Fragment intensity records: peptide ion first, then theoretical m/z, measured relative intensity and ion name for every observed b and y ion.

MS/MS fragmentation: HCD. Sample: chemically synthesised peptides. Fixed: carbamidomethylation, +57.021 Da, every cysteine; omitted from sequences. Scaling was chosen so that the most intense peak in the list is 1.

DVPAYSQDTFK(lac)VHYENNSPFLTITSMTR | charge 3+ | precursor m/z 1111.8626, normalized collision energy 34
(175.12, 0.87) [y1] | (215.10, 0.34) [b2] | (276.17, 0.15) [y2] | (312.16, 0.33) [b3] | (494.24, 0.26) [y4] |
(595.29, 0.41) [y5] | (708.37, 0.33) [y6] | (809.42, 0.52) [y7] | (922.50, 0.33) [y8] | (955.96, 0.24) [y16^2] |
(1166.62, 1.00) [y10] | (1253.66, 0.25) [y11] | (1610.78, 0.23) [y14] | (1773.85, 0.28) [y15]

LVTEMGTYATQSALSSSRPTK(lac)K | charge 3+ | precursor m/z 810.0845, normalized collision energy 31
(147.11, 0.23) [y1] | (213.16, 0.70) [b2] | (273.17, 0.01) [y4^2] | (314.21, 0.21) [b3] | (347.23, 0.09) [y2] |
(438.25, 0.02) [y7^2] | (443.25, 0.17) [b4] | (481.77, 0.04) [y8^2] | (538.31, 0.08) [y9^2] | (545.33, 0.20) [y4] |
(573.83, 0.02) [y10^2] | (574.29, 0.05) [b5] | (617.34, 0.01) [y11^2] | (631.31, 0.14) [b6] | (681.37, 0.01) [y12^2] |
(701.43, 0.07) [y5] | (731.90, 0.32) [y13^2] | (732.36, 0.02) [b7] | (767.42, 0.48) [y14^2] | (788.46, 0.06) [y6] |
(848.95, 0.32) [y15^2] | (875.49, 0.07) [y7] | (899.47, 0.21) [y16^2] | (927.98, 1.00) [y17^2] | (962.53, 0.27) [y8] |
(966.46, 0.01) [b9] | (993.50, 0.33) [y18^2] | (1058.02, 0.09) [y19^2] | (1075.61, 0.15) [y9] | (1108.55, 0.54) [y20^2] |
(1146.65, 0.12) [y10] | (1233.68, 0.26) [y11] | (1361.74, 0.13) [y12] | (1462.79, 0.09) [y13] | (1533.82, 0.06) [y14] |
(1696.89, 0.05) [y15]

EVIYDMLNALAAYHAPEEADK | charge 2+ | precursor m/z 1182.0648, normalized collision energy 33
(147.11, 0.09) [y1] | (229.12, 0.69) [b2] | (262.14, 0.09) [y2] | (333.18, 0.11) [y3] | (342.20, 0.29) [b3] |
(462.22, 0.12) [y4] | (505.27, 0.04) [b4] | (591.26, 0.03) [y5] | (620.29, 0.20) [b5] | (688.31, 1.00) [y6] |
(750.36, 0.03) [y14^2] | (751.33, 0.15) [b6] | (759.35, 0.49) [y7] | (806.90, 0.02) [y15^2] | (864.42, 0.06) [b7] |
(872.42, 0.03) [y16^2] | (896.41, 0.34) [y8] | (929.94, 0.01) [y17^2] | (978.46, 0.02) [b8] | (1011.47, 0.02) [y18^2] |
(1049.50, 0.15) [b9] | (1051.50, 0.02) [b19^2] | (1059.47, 0.25) [y9] | (1068.01, 0.02) [y19^2] | (1117.54, 0.01) [y20^2] |
(1130.51, 0.30) [y10] | (1162.58, 0.02) [b10] | (1201.55, 0.40) [y11] | (1233.62, 0.01) [b11] | (1314.63, 0.23) [y12] |
(1385.67, 0.21) [y13] | (1499.71, 0.27) [y14] | (1604.78, 0.01) [b14] | (1612.80, 0.14) [y15] | (1675.81, 0.03) [b15] |
(1743.84, 0.06) [y16] | (1858.86, 0.08) [y17]

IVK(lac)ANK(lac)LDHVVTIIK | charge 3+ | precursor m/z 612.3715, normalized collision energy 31
(147.11, 0.96) [y1] | (187.14, 0.06) [y3^2] | (213.16, 0.73) [b2] | (260.20, 0.76) [y2] | (373.28, 0.21) [y3] |
(399.74, 0.09) [b6^2] | (405.27, 0.06) [y7^2] | (413.28, 0.41) [b3] | (474.33, 0.22) [y4] | (519.32, 0.05) [y9^2] |
(573.40, 0.16) [y5] | (582.32, 0.06) [b9^2] | (598.36, 0.03) [b5] | (619.38, 0.18) [y10^2] | (631.86, 0.05) [b10^2] |
(672.47, 0.04) [y6] | (676.40, 0.40) [y11^2] | (681.39, 0.02) [b11^2] | (711.92, 0.59) [y12^2] | (731.92, 0.10) [b12^2] |
(798.47, 0.07) [b6] | (809.52, 0.13) [y7] | (811.98, 1.00) [y13^2] | (845.00, 0.02) [b14^2] | (861.51, 0.54) [y14^2] |
(911.56, 0.03) [b7] | (924.55, 0.18) [y8] | (1026.58, 0.03) [b8] | (1037.64, 0.22) [y9] | (1163.64, 0.03) [b9] |
(1237.75, 0.05) [y10] | (1262.71, 0.02) [b10] | (1351.79, 0.07) [y11] | (1422.83, 0.07) [y12]

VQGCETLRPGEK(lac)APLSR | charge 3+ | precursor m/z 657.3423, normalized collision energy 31
(175.12, 0.35) [y1] | (228.13, 1.00) [b2] | (236.65, 0.05) [y4^2] | (262.15, 0.07) [y2] | (272.17, 0.09) [y5^2] |
(285.16, 0.18) [b3] | (372.22, 0.02) [y6^2] | (375.24, 0.01) [y3] | (472.29, 0.16) [y4] | (472.73, 0.01) [b8^2] |
(513.78, 0.08) [y9^2] | (543.32, 0.04) [y5] | (549.77, 0.01) [b10^2] | (591.83, 0.18) [y10^2] | (614.29, 0.02) [b11^2] |
(648.38, 0.42) [y11^2] | (698.90, 0.49) [y12^2] | (743.44, 0.07) [y6] | (763.42, 0.40) [y13^2] | (843.44, 0.03) [y14^2] |
(871.95, 0.40) [y15^2] | (929.51, 0.01) [y8] | (935.98, 0.02) [y16^2] | (1026.56, 0.16) [y9] | (1098.54, 0.01) [b10]

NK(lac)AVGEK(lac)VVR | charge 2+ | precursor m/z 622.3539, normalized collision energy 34
(175.12, 0.18) [y1] | (274.19, 0.03) [y2] | (315.17, 0.58) [b2] | (373.26, 0.03) [y3] | (386.20, 0.25) [b3] |
(429.76, 0.01) [y7^2] | (485.27, 0.02) [b4] | (573.37, 0.08) [y4] | (702.41, 0.05) [y5] | (759.44, 0.61) [y6] |
(858.50, 0.57) [y7] | (929.54, 1.00) [y8] | (1129.66, 0.01) [y9]

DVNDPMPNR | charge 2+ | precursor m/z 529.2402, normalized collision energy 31
(175.12, 0.21) [y1] | (215.10, 0.22) [b2] | (259.13, 0.01) [y4^2] | (289.16, 0.01) [y2] | (307.66, 0.10) [y5^2] |
(329.15, 0.05) [b3] | (365.17, 0.02) [y6^2] | (386.21, 0.25) [y3] | (444.17, 0.06) [b4] | (471.73, 0.01) [y8^2] |
(517.26, 0.06) [y4] | (541.23, 0.01) [b5] | (614.31, 1.00) [y5] | (672.27, 0.01) [b6] | (729.33, 0.06) [y6] |
(843.38, 0.12) [y7] | (883.36, 0.01) [b8] | (942.45, 0.01) [y8]

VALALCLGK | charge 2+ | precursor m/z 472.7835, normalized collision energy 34
(147.11, 0.23) [y1] | (171.11, 0.90) [b2] | (204.13, 0.28) [y2] | (284.20, 0.17) [b3] | (317.22, 0.45) [y3] |
(355.23, 0.04) [b4] | (387.73, 0.02) [y7^2] | (468.32, 0.02) [b5] | (477.25, 0.59) [y4] | (590.33, 0.67) [y5] |
(661.37, 1.00) [y6] | (774.45, 0.82) [y7] | (845.49, 0.50) [y8]

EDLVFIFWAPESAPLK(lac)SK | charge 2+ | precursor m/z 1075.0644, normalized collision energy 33
(147.11, 0.03) [y1] | (234.14, 0.06) [y2] | (245.08, 0.35) [b2] | (358.16, 0.46) [b3] | (434.26, 0.29) [y3] |
(457.23, 0.18) [b4] | (514.78, 0.01) [y9^2] | (547.34, 0.05) [y4] | (604.30, 0.14) [b5] | (644.40, 1.00) [y5] |
(715.43, 0.14) [y6] | (717.38, 0.03) [b6] | (802.47, 0.16) [y7] | (864.45, 0.02) [b7] | (931.51, 0.03) [y8] |
(1010.54, 0.06) [y17^2] | (1028.56, 0.70) [y9] | (1050.53, 0.01) [b8] | (1099.60, 0.25) [y10] | (1121.57, 0.03) [b9] |
(1285.68, 0.10) [y11] | (1432.75, 0.11) [y12] | (1545.83, 0.03) [y13] | (1692.90, 0.02) [y14]